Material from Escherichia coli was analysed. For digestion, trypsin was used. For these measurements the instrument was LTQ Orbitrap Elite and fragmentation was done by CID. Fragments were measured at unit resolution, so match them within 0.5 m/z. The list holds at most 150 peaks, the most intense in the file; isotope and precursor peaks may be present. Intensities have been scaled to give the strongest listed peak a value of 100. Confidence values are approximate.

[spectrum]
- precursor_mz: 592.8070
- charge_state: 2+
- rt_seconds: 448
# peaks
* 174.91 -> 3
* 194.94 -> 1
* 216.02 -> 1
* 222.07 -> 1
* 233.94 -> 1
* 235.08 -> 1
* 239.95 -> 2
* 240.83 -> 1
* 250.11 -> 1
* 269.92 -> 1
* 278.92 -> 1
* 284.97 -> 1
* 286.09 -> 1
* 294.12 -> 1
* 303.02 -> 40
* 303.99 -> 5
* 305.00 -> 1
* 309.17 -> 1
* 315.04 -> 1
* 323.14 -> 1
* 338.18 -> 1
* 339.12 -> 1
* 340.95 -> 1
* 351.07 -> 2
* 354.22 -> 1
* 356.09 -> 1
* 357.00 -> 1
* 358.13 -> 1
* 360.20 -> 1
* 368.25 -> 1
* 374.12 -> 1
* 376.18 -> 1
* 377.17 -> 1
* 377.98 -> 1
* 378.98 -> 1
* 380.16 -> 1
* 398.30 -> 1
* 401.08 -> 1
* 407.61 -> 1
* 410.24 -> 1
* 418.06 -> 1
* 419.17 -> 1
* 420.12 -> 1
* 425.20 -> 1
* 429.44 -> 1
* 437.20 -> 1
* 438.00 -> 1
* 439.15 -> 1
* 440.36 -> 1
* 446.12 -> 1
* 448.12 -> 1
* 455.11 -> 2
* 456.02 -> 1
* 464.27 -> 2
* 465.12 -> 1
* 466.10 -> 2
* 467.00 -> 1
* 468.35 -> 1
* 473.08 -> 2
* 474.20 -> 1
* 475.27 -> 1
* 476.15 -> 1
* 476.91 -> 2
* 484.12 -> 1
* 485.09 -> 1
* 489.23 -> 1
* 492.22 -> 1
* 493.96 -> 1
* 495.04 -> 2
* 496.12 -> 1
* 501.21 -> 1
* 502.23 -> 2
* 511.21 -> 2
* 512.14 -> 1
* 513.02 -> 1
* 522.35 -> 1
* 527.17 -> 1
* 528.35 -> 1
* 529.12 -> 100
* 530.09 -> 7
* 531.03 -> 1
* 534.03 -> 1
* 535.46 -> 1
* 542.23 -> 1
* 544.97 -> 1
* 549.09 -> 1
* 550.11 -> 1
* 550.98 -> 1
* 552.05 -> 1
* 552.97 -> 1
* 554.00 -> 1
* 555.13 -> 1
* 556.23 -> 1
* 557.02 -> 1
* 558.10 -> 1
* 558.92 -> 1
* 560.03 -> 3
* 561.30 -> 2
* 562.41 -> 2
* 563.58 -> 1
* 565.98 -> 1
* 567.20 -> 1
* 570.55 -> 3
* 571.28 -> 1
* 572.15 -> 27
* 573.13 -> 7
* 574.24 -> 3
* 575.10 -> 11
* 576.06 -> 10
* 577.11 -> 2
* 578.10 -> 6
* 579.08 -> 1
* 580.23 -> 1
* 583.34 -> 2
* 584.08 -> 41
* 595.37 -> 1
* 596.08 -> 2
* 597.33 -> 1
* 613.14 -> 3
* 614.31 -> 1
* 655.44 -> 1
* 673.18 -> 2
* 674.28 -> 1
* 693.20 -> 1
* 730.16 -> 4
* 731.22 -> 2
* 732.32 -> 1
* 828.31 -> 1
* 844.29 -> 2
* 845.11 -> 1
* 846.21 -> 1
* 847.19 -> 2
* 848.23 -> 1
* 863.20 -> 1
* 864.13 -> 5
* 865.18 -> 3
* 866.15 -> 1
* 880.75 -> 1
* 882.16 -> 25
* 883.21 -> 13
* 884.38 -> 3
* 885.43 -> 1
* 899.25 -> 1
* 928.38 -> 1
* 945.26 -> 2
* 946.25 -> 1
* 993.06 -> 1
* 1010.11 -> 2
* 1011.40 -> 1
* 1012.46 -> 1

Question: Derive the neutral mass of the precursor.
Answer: 1183.599 Da, i.e. (m/z − 1.00728) × 2.

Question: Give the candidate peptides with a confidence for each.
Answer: (-17.03)-QKTNGTPGDKR [0.99]

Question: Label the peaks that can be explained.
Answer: 174.91 -> y1; 239.95 -> b2; 303.02 -> y2; 455.11 -> b4; 473.08 -> y9^2; 572.15 -> y5; 573.13 -> y5 iso1; 584.08 -> prec-H2O^2; 613.14 -> b6; 614.31 -> b6 iso1; 730.16 -> y7; 731.22 -> y7 iso1; 864.13 -> b9-H2O; 882.16 -> b9; 883.21 -> b9 iso1

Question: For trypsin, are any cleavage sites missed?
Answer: The number of missed sites is 2: after K2 and K10.

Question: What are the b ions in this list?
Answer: b2, b4, b6 and b9.

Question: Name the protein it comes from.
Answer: GTPase Obg (obg, Q8X9K7), residues 140 to 150.

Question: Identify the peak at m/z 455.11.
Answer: m/z 455.11 = b4; the first 4 residues (QKTN), charge 1+.